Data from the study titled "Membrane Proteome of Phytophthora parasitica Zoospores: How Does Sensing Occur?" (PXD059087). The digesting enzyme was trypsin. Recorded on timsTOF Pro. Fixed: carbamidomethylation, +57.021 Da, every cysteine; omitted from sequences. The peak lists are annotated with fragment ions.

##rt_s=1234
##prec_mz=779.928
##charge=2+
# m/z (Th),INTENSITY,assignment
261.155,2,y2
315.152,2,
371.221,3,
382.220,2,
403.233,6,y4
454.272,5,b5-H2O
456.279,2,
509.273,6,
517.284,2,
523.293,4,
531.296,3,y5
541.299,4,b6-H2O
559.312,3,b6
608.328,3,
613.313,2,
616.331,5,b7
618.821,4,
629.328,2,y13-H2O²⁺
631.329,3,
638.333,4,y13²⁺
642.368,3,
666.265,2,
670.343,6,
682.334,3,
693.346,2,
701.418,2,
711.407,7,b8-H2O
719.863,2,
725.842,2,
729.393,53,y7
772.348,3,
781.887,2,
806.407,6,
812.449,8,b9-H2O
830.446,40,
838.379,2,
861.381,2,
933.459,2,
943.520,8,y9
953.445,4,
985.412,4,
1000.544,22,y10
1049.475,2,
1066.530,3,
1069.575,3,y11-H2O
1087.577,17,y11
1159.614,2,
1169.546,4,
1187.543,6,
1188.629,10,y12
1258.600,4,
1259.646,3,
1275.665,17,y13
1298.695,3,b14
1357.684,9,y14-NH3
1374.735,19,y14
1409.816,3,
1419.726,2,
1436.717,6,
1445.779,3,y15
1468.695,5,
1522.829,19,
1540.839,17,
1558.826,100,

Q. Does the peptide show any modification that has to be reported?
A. No, none.

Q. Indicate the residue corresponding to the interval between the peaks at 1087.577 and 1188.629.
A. Difference 101.052, in line with threonine (T) (residue mass 101.048).

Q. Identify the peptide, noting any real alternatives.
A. LAVSTSGLTPTQAANK
Assignment confidence: 99%